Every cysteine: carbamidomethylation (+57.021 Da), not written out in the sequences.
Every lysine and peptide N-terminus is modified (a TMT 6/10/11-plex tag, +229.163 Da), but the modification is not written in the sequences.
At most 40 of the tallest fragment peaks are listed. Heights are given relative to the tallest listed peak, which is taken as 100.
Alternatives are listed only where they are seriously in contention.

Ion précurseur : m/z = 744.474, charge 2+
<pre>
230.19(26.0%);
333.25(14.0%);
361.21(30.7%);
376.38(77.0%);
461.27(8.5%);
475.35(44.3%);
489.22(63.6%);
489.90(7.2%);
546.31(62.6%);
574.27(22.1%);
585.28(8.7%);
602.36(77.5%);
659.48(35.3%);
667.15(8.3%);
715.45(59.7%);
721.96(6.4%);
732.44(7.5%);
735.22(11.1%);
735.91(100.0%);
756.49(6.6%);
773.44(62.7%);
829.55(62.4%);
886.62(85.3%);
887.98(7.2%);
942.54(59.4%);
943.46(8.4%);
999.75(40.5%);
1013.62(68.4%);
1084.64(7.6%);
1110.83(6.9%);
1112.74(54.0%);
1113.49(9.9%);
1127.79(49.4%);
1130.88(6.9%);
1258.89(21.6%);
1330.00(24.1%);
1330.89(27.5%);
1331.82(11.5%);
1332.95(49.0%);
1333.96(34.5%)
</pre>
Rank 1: MQILNLAVK
Posterior probability: 0.99
Also possible: none found
Mods: only the fixed ones
Share of listed intensity explained: 81%
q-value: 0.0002
Species: Paratrimastix pyriformis
Precursor neutral mass: 1486.933 Da
Order not shown by the fragments: none
Fragment ions:
a1	333.25
b1	361.21
y1	376.38
a2	461.27
y2	475.35
b2	489.22
y3	546.31
a3	574.27
b3-NH3	585.28
b3	602.36
y4	659.48
b4	715.45
precursor-H2O 2+	735.91
y5-NH3	756.49
y5	773.44
b5	829.55
y6	886.62
b6	942.54
b6 isotope	943.46
y7	999.75
b7	1013.62
a8	1084.64
y8-NH3	1110.83
b8	1112.74
y8	1127.79

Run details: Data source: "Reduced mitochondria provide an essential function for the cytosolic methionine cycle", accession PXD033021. Organism(s): Paratrimastix pyriformis. The proteins underwent trypsin digestion. MS/MS on Orbitrap Fusion, fragmentation by CID. Fragment masses are of low resolution, good to about 0.5 m/z.